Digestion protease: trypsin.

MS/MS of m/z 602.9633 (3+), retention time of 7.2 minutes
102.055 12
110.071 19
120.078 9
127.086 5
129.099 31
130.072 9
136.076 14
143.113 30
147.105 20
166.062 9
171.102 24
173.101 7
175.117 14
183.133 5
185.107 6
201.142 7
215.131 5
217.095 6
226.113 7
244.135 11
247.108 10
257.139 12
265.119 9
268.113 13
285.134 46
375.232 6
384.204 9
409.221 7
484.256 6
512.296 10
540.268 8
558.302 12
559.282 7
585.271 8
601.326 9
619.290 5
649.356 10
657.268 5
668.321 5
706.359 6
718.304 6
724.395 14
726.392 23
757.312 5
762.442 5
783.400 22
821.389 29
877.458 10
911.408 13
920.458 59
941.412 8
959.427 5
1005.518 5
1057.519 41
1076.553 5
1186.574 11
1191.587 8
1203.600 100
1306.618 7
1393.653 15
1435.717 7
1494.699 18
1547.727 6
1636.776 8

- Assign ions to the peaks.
  immonium H 110.071, y1 175.117, y3 375.232, y4 512.296, y5 649.356, y6 762.442, y7 877.458, y8 1005.518, y9 1076.553, y10 1191.587, y11 1306.618, y12 1393.653, y13 1494.699, y14-H2O 1547.727, y15 1636.776

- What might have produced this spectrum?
  GLAATSDDAQDIHHSIR [99%]

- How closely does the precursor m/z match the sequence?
  The m/z calculates to 602.9625, so the error is +1.3 ppm.

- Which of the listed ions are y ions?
  y1, y3, y4, y5, y6, y7, y8, y9, y10, y11, y12, y13 and y15.

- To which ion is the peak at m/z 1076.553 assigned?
  You are looking at y9 at m/z 1076.553, which corresponds to the last 9 residues (AQDIHHSIR), charge 1+.